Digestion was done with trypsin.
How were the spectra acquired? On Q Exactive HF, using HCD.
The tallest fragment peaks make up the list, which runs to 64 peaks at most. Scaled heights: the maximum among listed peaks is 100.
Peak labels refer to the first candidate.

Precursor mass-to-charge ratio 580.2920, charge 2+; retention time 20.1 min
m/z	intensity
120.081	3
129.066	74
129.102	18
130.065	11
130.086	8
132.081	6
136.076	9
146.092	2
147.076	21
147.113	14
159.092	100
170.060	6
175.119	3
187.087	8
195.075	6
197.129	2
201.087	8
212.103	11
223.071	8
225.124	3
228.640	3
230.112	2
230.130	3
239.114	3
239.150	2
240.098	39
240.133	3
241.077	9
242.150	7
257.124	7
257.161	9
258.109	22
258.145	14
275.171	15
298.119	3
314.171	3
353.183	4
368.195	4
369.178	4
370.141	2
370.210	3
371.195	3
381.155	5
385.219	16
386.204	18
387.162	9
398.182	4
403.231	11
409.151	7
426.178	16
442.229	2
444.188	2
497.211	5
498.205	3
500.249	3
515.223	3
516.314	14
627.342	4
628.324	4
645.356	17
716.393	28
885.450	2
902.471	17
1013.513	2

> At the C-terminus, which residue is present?
It is lysine (K).

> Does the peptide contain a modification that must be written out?
No reportable modification.

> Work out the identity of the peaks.
y1-H2O 129.102, y1-NH3 130.086, y1 147.113, imm(W) 159.092, int AE 201.087, a2 230.112, b2-H2O 240.098, int IQ 242.150, int QQ 257.124, y2-H2O 257.161, b2 258.109, y2-NH3 258.145, y2 275.171, int AEI 314.171, int EIQ-H2O 353.183, int IQQ 370.210, int EIQ 371.195, y3-H2O 385.219, y3-NH3 386.204, y3 403.231, b3-H2O 426.178, int AEIQ 442.229, b3 444.188, b4-H2O 497.211, int WAEI 500.249, b4 515.223, y4 516.314, y5-H2O 627.342, y5-NH3 628.324, y5 645.356, y6 716.393, y7-NH3 885.450, y7 902.471, y8-NH3 1013.513

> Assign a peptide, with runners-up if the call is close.
- EQWAEIQQK [near certain, 99%]